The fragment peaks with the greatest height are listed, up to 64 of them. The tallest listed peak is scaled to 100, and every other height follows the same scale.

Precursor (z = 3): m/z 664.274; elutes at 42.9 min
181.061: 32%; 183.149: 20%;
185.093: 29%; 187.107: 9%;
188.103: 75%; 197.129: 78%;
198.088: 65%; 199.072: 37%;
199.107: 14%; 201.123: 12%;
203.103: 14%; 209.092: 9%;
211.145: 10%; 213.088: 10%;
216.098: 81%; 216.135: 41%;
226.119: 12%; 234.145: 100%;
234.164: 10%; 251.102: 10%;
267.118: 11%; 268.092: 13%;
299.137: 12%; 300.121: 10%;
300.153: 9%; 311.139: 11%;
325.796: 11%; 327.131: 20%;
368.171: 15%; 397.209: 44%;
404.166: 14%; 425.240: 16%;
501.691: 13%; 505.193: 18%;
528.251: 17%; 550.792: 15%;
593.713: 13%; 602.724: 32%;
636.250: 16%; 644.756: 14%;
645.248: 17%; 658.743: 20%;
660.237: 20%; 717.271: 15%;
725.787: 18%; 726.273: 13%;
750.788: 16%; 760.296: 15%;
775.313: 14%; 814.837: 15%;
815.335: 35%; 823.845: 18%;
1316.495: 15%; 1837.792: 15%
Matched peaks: 188.10: a(2); 197.13: int. PV; 198.09: b(2)-18; 199.07: b(2)-17; 199.11: y(3)(2+); 216.10: b(2); 216.14: y(2)-18; 234.15: y(2); 251.10: int. SY; 311.14: int. YF; 327.13: b(3)-18; 397.21: y(3); 528.25: y(4); 660.24: y(11)-18(2+); 717.27: y(12)-17(2+); 725.79: y(12)(2+); 775.31: y(13)(2+); 814.84: y(14)-18(2+); 815.34: y(14)-17(2+); 823.85: y(14)(2+); 1316.50: b(12)
Best hit: NTEPVLDSDGSYFMYSK + a calcium ion in place of two protons (+37.947 Da) (site open), 90%
Measured neutral mass: 1989.800 Da

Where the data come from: Digestion of the proteins employed trypsin. Mass spectrometer Q Exactive, fragmentation HCD.